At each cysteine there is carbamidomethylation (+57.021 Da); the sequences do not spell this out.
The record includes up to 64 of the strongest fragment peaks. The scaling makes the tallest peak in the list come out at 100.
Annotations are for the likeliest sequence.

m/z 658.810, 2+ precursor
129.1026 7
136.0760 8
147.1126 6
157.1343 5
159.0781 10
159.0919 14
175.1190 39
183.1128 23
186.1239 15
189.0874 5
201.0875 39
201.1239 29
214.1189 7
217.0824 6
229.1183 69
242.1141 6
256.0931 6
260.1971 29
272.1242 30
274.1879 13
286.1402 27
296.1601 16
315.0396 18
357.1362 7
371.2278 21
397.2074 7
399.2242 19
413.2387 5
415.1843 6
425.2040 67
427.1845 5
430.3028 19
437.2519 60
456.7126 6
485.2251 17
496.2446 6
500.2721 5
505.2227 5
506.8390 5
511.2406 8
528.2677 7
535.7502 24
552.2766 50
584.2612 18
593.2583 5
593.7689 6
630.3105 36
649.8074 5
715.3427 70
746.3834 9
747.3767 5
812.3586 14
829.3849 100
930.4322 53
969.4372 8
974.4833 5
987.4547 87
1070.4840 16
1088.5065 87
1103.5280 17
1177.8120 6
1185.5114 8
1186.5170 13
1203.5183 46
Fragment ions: imm Y 136.0760, internal TG 159.0781, y1 175.1190, internal DT-CO 189.0874, a2 201.1239, internal DT 217.0824, b2 229.1183, y2 274.1879, y3 437.2519, y7-H2O++ 456.7126, y8-H2O++ 485.2251, y9-H2O++ 535.7502, y4 552.2766, y10-H2O++ 593.2583, p-H2O++ 649.8074, y5 715.3427, y6-NH3 812.3586, y6 829.3849, y7 930.4322, y8-H2O 969.4372, y8 987.4547, y9-H2O 1070.4840, y9 1088.5065, y10-H2O 1185.5114, y10 1203.5183
Candidates, best first:
1. LDTGTNYDYVR | high
Theoretical neutral mass: 1315.6044 Da | Matched intensity: 60% | Backbone bonds with an ion: 10 of 10 | From protein: Gigaxonin (GAN, Q9H2C0) | Location: 535-545 | Protein's organism: Homo sapiens | Measured neutral mass: 1315.605 Da

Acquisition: The sample analysed here came from Homo sapiens. These are HCD spectra.